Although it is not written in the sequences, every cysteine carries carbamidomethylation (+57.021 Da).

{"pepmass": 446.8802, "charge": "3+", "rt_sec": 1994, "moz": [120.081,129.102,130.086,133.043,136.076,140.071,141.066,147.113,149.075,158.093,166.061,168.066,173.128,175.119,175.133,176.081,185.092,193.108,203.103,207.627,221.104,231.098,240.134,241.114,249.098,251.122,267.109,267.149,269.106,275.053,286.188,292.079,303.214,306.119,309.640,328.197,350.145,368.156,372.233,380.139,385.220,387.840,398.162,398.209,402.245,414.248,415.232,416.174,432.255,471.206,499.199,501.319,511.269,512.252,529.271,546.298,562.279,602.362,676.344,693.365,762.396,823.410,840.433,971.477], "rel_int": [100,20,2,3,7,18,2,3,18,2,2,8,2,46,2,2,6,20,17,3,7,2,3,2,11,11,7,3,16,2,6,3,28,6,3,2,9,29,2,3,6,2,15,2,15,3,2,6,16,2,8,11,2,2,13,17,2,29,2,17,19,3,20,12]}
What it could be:
1. TEHMFFNEKR, confident
Mods: none
Molecular formula: C59H87N17O17S
Mass error: +0.1 ppm
Matched intensity: 60%
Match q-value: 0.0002
Species: Treponema denticola
Peak assignments: 120.081 is imm(F) | 175.119 is y_1 | 368.156 is b_3 | 303.214 is y_2 | 840.433 is y_6 | 546.298 is y_4 | 203.103 is a_2 | 693.365 is y_5 | 269.106 is internal-HM | 432.255 is y_3 | 529.271 is y_4-NH3 | 971.477 is y_7 | 249.098 is internal-EH-H2O | 350.145 is b_3-H2O | 499.199 is b_4 | 267.109 is internal-EH | 416.174 is internal-HMF | 286.188 is y_2-NH3 | 414.248 is y_3-H2O | 823.410 is y_6-NH3 | 207.627 is y_3-H2O^2 | 158.093 is y_1-NH3 | 676.344 is y_5-NH3 | 415.232 is y_3-NH3 | 241.114 is internal-HM-CO | 231.098 is b_2

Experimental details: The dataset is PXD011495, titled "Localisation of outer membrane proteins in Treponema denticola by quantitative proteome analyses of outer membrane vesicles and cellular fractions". The sample is from Treponema denticola ATCC 35405. SDS-PAGE for 6 min, in-gel trypsin digestion, Orbitrap (Q Exactive) LC-MS/MS, label-free quantification with MaxQuant. The sample: strain: ATCC 35405. Digestion: trypsin. Data acquired on Q Exactive.